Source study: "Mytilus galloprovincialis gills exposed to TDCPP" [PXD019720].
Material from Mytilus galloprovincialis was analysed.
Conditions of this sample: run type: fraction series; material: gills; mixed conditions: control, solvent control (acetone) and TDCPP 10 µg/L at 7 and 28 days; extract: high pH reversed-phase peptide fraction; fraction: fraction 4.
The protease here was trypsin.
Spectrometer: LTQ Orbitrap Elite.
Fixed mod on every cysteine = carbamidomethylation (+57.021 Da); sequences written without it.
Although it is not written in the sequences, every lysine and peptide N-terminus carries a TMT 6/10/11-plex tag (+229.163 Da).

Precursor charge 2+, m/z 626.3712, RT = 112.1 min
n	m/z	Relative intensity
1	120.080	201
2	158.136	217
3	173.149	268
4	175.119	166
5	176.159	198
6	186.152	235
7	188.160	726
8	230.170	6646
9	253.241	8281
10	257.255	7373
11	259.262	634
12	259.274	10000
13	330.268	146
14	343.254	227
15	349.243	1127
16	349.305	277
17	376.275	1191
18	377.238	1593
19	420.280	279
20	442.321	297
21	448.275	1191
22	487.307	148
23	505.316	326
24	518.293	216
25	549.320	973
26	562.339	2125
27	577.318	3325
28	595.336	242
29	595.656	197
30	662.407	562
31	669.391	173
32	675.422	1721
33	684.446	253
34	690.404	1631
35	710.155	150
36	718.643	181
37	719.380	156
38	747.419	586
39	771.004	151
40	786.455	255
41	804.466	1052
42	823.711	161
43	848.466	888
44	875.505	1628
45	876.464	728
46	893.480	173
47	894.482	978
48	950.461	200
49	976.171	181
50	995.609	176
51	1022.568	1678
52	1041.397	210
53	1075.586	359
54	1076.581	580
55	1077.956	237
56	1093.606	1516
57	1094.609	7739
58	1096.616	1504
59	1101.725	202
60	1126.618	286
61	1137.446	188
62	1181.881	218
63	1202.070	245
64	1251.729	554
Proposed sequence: FAELGEK - 0.99
Modified residues: only the fixed ones
Molecular formula: C52[13C]8H96N10[15N]2O16
Precursor error: +0.2 ppm
From protein: Protein disulfide-isomerase (MGAL_10B041861, A0A8B6G1S8)
Protein positions: 402-408
Species: Mytilus galloprovincialis
Marked peaks: 120.080 (immonium F) | 230.170 (intact tag) | 349.243 (a1) | 376.275 (y1) | 377.238 (b1) | 420.280 (a2) | 448.275 (b2) | 487.307 (y2-H2O) | 505.316 (y2) | 549.320 (a3) | 562.339 (y3) | 577.318 (b3) | 662.407 (a4) | 675.422 (y4) | 690.404 (b4) | 747.419 (b5) | 786.455 (y5-H2O) | 804.466 (y5) | 848.466 (a6) | 875.505 (y6) | 876.464 (b6) | 1251.729 (prec)